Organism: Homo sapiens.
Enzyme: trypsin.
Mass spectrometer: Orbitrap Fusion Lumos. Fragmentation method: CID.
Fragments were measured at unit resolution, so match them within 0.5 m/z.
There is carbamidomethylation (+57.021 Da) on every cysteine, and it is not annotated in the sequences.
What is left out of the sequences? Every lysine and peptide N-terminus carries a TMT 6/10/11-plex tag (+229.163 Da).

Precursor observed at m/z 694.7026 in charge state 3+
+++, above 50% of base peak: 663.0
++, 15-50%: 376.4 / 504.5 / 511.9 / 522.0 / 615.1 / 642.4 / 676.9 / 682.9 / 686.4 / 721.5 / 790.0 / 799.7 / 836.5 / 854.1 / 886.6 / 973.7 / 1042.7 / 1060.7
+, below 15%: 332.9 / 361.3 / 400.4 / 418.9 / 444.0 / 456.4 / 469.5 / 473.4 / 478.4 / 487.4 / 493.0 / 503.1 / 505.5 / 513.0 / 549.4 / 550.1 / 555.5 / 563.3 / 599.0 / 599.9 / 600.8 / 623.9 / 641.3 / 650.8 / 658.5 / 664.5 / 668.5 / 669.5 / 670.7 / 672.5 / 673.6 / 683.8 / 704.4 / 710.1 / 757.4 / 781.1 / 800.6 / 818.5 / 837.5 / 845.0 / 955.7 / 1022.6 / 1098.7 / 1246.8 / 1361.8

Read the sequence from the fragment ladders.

Given a precursor m/z of 694.7026 and a charge of 3+, the neutral mass equals 2081.086 Da.

y ions, from the C-terminus, starting at water plus a proton (19.018):
y1 376.4: +357.4 = K(+229.16)
y2 504.5: +128.1 = Q
y3 664.5: +160.0 = C(+57.02)
y4 721.5: +57.0 = G
y5 836.5: +115.0 = D
y6 1022.6: +186.1 = W
Remainder from the last y ion to MH+: 1059.5 = an unresolved gap

We read the b series from the N-terminus, starting from a proton (1.007):
b2 456.4: +455.4 = a gap that could be E + P, or L/I + L/I, after taking off the terminal +229.16
b4 686.4: +230.0 = a gap that could be D + D, or E + T, or M + V
b5 799.7: +113.3 = L/I
b6 886.6: +86.9 = S
b7 973.7: +87.1 = S
b8 1060.7: +87.0 = S
b9 1246.8: +186.1 = W
b10 1361.8: +115.0 = D

That gives [455.4][230.0]LSSSWDGCQK; these steps do not settle the rest. Any L could be I.

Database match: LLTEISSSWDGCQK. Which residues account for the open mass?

- [TMT6plex]-LL: calculated 455.331, observed 455.4
- TE: calculated 230.090, observed 230.0
The whole peptide comes to 2081.087 Da, against 2081.086 measured.

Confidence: 99%
Peak assignments: 332.9 (y3++), 361.3 (y4++), 376.4 (y1), 400.4 (b5++), 418.9 (y5++), 444.0 (b6++), 456.4 (b2), 478.4 (b7-H2O++), 504.5 (y2), 505.5 (y2 isotope), 511.9 (y6++), 522.0 (b8-H2O++), 555.5 (y7++), 599.0 (y8++), 615.1 (b9-H2O++), 623.9 (b9++), 642.4 (y9++), 658.5 (a4), 664.5 (y3), 668.5 (b4-H2O), 672.5 (b10-H2O++), 686.4 (b4), 704.4 (y4-NH3), 710.1 (b11++), 721.5 (y4), 781.1 (b12-H2O++), 790.0 (b12++), 799.7 (b5), 800.6 (b5 isotope), 818.5 (y5-H2O), 836.5 (y5), 837.5 (y5 isotope), 845.0 (b13-H2O++), 854.1 (b13++), 886.6 (b6), 955.7 (b7-H2O), 973.7 (b7), 1022.6 (y6), 1042.7 (b8-H2O), 1060.7 (b8), 1246.8 (b9), 1361.8 (b10)